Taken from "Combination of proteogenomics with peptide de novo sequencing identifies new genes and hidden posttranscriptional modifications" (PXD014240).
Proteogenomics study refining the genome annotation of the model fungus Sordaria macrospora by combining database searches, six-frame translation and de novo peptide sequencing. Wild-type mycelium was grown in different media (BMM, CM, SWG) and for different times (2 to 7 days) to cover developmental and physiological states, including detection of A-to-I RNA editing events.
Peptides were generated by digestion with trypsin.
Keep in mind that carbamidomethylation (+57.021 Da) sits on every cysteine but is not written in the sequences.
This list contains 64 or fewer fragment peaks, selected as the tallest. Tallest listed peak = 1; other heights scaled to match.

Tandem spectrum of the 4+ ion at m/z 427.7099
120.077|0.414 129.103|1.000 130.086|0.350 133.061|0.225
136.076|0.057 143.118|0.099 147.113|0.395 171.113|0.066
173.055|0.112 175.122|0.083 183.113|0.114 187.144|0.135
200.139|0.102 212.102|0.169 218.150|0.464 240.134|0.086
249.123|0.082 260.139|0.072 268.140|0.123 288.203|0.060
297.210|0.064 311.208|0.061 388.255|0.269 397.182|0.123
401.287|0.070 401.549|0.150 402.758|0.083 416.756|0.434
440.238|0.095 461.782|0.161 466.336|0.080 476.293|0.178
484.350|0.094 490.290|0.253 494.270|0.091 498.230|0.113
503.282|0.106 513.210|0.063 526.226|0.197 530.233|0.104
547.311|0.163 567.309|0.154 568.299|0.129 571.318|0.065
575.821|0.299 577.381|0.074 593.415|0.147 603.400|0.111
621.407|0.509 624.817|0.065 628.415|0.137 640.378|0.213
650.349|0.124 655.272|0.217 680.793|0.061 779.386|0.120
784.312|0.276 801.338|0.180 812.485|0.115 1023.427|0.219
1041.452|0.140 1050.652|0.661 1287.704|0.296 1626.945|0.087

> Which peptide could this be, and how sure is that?
QREEEEKEFDGLAK, probability 99%

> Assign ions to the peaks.
  147.113 y1
  218.150 y2
  388.255 y4
  503.282 y5
  650.349 y6
  779.386 y7
  801.338 b6
  129.103 y1-H2O
  130.086 y1-NH3
  200.139 y2-H2O
  268.140 b2-NH3
  397.182 b3-NH3
  526.226 b4-NH3
  655.272 b5-NH3
  784.312 b6-NH3
  1041.452 b8-NH3

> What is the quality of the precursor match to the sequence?
The m/z calculates to 427.7101, so the error is -0.4 ppm.

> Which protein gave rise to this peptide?
Histidine kinase/HSP90-like ATPase domain-containing protein (SMACR_04445, A0A8S8ZWW4), residues 538 to 551.